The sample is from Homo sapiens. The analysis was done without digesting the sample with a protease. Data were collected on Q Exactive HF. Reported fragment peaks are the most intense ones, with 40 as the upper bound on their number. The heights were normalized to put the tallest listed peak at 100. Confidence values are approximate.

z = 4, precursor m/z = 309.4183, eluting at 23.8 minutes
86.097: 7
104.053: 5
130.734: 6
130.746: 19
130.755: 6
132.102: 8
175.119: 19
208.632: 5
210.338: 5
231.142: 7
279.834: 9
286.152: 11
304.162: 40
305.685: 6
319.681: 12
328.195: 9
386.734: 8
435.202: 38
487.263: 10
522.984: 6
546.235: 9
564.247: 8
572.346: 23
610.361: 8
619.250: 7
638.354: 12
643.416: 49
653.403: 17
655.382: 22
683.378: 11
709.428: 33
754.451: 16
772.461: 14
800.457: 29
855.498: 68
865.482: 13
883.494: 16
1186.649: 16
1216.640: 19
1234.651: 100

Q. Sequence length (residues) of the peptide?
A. It has 9 residues.

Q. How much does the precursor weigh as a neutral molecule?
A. Mass (neutral) 1233.644 Da, computed as (m/z − 1.00728) × 4.

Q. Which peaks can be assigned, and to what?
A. [(104.053, "imm. M"), (175.119, "y1"), (286.152, "y2-H2O"), (304.162, "y2"), (435.202, "y3"), (546.235, "y4-H2O"), (564.247, "y4"), (572.346, "b4"), (653.403, "b5-H2O"), (772.461, "a6"), (800.457, "b6"), (1234.651, "parent")]

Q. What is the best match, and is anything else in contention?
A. RRMKVEMER, confident

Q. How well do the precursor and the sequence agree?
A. Against the calculated m/z of 309.4181, the error is +0.5 ppm.